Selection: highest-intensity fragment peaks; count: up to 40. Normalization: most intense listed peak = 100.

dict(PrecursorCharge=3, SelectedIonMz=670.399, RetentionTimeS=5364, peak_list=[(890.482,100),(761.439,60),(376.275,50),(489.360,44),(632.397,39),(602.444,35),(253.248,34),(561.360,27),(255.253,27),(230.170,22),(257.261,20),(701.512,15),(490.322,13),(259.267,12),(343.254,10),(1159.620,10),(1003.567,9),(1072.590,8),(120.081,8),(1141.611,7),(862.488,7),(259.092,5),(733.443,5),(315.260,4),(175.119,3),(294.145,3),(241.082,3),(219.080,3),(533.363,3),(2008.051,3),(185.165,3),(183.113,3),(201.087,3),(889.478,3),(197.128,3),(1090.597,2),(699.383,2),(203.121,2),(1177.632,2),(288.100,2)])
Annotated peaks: y1 +K[TMT6plex] = 376.275, y2 +I = 489.360, y3 +L = 602.444, y4 +V = 701.512, b1 +[TMT6plex]-L = 343.254, b2 +F = 490.322, b3 +A = 561.360, b4 +A = 632.397, b5 +E = 761.439, b6 +E = 890.482, b7 +I = 1003.567, b8 +S = 1090.597, b9 +S = 1177.632, b8-H2O = 1072.590, b9-H2O = 1159.620, a1 = 315.260, a3 = 533.363, a5 = 733.443, a6 = 862.488, AE internal = 201.087, SM internal = 219.080, EE-H2O internal = 241.082, EE internal = 259.092, F immonium = 120.081, tag ion = 230.170
Peptide candidates:
* [TMT6plex]-LFAAEEISSMVLIK[TMT6plex] (prob. 0.99)
Modified residues: a TMT 6/10/11-plex tag on the N-terminus and a TMT 6/10/11-plex tag on K14
Formula: C87[13C]8H159N17[15N]2O25S
Explained intensity: 79%
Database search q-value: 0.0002
Neutral mass: 2008.175 Da
Order not fixed by the main ion series: none

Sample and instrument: The sample comes from Lathyrus oleraceus subsp. oleraceus. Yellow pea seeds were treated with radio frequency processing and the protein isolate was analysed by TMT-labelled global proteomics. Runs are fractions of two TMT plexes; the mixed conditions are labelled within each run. Proteolysis was carried out with trypsin. Instrument of acquisition: Q Exactive.